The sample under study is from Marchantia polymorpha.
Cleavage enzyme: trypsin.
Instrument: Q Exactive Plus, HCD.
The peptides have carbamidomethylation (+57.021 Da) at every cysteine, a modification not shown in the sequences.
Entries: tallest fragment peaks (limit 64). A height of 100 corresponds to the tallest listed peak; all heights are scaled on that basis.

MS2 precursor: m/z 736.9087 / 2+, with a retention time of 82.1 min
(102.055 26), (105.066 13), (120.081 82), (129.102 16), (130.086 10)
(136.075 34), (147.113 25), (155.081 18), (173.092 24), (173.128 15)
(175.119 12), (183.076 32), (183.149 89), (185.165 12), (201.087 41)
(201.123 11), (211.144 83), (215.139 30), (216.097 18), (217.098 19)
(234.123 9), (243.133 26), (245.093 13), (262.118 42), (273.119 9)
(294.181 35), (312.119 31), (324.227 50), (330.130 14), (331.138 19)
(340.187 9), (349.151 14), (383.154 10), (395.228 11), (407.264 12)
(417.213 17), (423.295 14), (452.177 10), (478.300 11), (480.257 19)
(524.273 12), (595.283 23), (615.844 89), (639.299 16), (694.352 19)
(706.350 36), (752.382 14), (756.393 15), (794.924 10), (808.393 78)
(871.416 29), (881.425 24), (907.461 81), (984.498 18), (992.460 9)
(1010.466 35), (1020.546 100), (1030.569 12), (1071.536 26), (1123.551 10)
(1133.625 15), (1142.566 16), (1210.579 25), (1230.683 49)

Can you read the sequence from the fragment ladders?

Given a precursor m/z of 736.9087 and a charge of 2+, the neutral mass equals 1471.803 Da.

y series | from C-terminus | start H2O + H+ (19.018):
y1 175.119: +156.101 = R
y(n) 480.257: +305.138 = a gap, left open
y(n) 595.283: +115.026 = D
y(n) 694.352: +99.069 = V
y(n) 808.393: +114.041 = N
y(n) 907.461: +99.068 = V
y(n) 1020.546: +113.085 = L/I
y(n) 1133.625: +113.079 = L/I
y(n) 1230.683: +97.058 = P
The gap from the last y ion to the whole peptide (MH+) is 242.13, which corresponds to a gap that could be E + L/I, or K + N

b series read N-terminus first; origin at a proton (1.007):
b2 243.133: +242.126 = a gap that could be E + L/I, or K + N
b3 340.187: +97.054 = P

Combined: [gap 242.126]PLLVNVD[gap 305.138]R. These steps give only the mass of each gap. L is written for L/I.

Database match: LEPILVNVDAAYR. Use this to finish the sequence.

Gap 242.126 -> LE (242.127)
Gap 305.138 -> AAY (305.138)
Total: 1471.803 Da calculated, 1471.803 Da from the precursor.

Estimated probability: 99%
Peak labels: 1020.546 y9, 615.844 y11++, 907.461 y8, 808.393 y7, 324.227 int PIL, 1230.683 y11, 136.075 imm Y, 215.139 a2, 102.055 imm E, 243.133 b2, 595.283 y5, 694.352 y6, 480.257 y4, 1133.625 y10, 423.295 int PILV, 175.119 y1, 340.187 b3
Looks chimeric with: EAEASLDYDAIFK/2 at m/z 736.35, with 147.113 y1, 201.087 b2, 294.181 y2, 330.130 b3, 407.264 y3, 478.300 y4, 756.393 y6, 871.416 y7, 984.498 y8, 1071.536 y9, 1142.566 y10